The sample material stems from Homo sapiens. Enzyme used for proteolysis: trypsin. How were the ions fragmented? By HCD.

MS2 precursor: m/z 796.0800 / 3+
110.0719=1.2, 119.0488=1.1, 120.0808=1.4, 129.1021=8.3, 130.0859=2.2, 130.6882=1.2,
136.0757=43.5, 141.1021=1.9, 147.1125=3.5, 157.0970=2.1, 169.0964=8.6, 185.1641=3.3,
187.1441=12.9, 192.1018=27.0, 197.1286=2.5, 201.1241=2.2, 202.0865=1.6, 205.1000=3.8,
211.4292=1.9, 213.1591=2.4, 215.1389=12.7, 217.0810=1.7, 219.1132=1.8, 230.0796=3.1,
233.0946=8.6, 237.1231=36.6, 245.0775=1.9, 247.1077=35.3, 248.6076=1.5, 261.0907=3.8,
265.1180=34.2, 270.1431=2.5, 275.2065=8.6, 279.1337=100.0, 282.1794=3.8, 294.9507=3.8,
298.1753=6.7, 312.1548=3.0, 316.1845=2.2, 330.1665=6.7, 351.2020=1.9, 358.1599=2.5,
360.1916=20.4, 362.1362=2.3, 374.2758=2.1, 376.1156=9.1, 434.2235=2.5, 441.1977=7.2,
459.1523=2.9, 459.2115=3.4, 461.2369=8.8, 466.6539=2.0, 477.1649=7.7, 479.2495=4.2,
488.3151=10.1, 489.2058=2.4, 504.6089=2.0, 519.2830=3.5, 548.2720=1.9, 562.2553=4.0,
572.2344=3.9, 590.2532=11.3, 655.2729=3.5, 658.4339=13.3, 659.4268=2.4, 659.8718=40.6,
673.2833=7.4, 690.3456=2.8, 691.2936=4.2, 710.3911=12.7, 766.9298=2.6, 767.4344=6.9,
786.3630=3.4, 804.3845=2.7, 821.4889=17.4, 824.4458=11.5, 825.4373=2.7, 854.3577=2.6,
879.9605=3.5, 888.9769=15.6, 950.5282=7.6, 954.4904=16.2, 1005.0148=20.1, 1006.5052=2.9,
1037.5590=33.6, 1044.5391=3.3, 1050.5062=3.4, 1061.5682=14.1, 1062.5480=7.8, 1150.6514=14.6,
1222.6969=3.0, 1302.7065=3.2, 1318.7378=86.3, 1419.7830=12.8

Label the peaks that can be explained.
129.1021: y1-H2O | 130.0859: y1-NH3 | 136.0757: Y immonium | 141.1021: internal PA-CO | 147.1125: y1 | 169.0964: internal PA | 187.1441: internal TL-CO | 197.1286: internal TL-H2O | 201.1241: internal LS | 205.1000: internal TM-CO | 215.1389: internal TL | 217.0810: internal SE | 233.0946: internal TM | 237.1231: a2 | 245.0775: internal ED | 247.1077: b2-H2O | 261.0907: internal ME | 265.1180: b2 | 270.1431: internal TPA | 275.2065: y2 | 282.1794: internal PAL | 298.1753: internal TLT-H2O | 312.1548: internal DLT-H2O | 316.1845: internal TLT | 330.1665: internal DLT | 358.1599: internal EDL | 360.1916: b3-H2O | 362.1362: internal TME | 374.2758: y3 | 376.1156: internal MED | 461.2369: b4-H2O | 477.1649: internal TMED | 479.2495: b4 | 488.3151: y4 | 519.2830: y9++ | 659.8718: y12++ | 710.3911: y13++ | 766.9298: y14++ | 821.4889: y7 | 824.4458: y15++ | 854.3577: b7 | 879.9605: y16-H2O++ | 888.9769: y16++ | 950.5282: y8 | 954.4904: y17++ | 1005.0148: y18++ | 1037.5590: y9 | 1061.5682: y19++ | 1150.6514: y10 | 1318.7378: y12 | 1419.7830: y13

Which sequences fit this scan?
  YTLTMEDLTPALSEYGINVKK 99%